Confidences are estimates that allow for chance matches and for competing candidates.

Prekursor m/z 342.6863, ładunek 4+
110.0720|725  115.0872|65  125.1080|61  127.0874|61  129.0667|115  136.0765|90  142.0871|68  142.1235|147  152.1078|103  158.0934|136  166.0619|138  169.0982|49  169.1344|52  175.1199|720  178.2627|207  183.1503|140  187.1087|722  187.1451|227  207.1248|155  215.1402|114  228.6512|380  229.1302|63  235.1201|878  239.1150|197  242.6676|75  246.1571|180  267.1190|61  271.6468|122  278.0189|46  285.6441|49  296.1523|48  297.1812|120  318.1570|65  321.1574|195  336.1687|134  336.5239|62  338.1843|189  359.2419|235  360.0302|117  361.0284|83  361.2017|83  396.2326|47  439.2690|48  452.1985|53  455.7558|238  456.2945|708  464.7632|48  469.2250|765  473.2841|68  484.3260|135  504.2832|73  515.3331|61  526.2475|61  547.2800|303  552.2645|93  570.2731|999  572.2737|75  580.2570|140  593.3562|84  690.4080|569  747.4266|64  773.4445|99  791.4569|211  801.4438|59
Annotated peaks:
m/z 110.07: Imm-H
m/z 129.07: b2
m/z 158.09: y1-NH3
m/z 175.12: y1
m/z 228.65: y4++
m/z 229.13: y2-NH3
m/z 246.16: y2
m/z 297.18: y5++
m/z 318.16: PHT-H2O internal
m/z 336.17: PHT internal
m/z 338.18: prec-H2O++++
m/z 359.24: y3
m/z 396.23: y7++
m/z 439.27: y4-NH3
m/z 455.76: y8-H2O++
m/z 456.29: y4
m/z 464.76: y8++
m/z 504.28: y9-H2O++
m/z 593.36: y5
m/z 690.41: y6
m/z 773.44: y7-H2O
m/z 791.46: y7
Assignment: GADVPHTPHPLAR
Confidence: 99%
PTMs: none | Formula: C60H94N20O17 | Calculated mass: 1366.7106 Da | Mass error: +4.0 ppm | Share of listed intensity explained: 42% | Bond coverage: 9 of 12 | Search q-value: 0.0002 | Species: Rhizobium etli | Neutral mass: 1366.716 Da | Order not shown by the fragments: G1-A2, D3-P5

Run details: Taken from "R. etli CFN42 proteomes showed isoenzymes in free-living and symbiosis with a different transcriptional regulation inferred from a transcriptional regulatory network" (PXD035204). Organism of origin: Rhizobium etli CFN 42. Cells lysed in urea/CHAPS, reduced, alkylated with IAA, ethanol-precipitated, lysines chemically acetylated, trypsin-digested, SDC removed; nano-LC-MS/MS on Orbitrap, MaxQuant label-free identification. Recorded for this sample: strain: CFN42; material: bacteroids from root nodules; setting: symbiosis with Phaseolus vulgaris; time: 18 days post-inoculation. enzyme=trypsin. How were the spectra acquired? On LTQ, using HCD.